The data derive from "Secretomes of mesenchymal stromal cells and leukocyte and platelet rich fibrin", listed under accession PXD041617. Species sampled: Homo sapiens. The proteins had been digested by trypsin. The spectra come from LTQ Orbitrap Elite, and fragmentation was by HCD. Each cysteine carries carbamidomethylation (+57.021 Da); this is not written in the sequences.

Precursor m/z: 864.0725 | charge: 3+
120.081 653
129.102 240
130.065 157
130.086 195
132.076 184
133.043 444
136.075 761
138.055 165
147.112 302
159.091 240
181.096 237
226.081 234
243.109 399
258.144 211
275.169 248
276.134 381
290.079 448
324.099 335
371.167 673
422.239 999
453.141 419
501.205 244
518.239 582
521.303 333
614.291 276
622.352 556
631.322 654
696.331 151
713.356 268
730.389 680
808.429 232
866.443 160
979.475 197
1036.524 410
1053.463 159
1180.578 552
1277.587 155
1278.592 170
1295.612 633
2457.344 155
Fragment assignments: y1 147.11; y2 275.17; y3 422.24; y4 521.30; y5 622.35; y6 808.43; y9 1036.52; y11 1180.58; b2 243.11; b3 371.17; b4 518.24; b5 631.32; b6 730.39; b8 1053.46; b10 1295.61; y1-H2O 129.10; y1-NH3 130.09; y2-NH3 258.14; y13-NH3++ 696.33; b2-NH3 226.08; b4-NH3 501.21; b5-NH3 614.29; b6-NH3 713.36; b10-H2O 1277.59; b10-NH3 1278.59; internal QF 276.13; internal CE 290.08; internal YC 324.10; internal YCE 453.14; imm F 120.08; imm C(cam) 133.04; imm Y 136.08; imm W 159.09
Proposed sequence: NQQFLVYCEIDGSGNGWTVFQK 0.99
Modified residues: only the fixed ones; Theoretical neutral mass: 2589.1958 Da; Mass error: -0.1 ppm; Matched intensity: 91%; Bond coverage: 15 of 21; Source protein: Fibrinogen gamma chain (FGG, P02679); Position in protein: 201-222; Organism: Homo sapiens; Measured neutral mass: 2589.196 Da; Order not shown by the fragments: N1-Q2, Y7-C8, E9-I10, G12-S13, G14-G16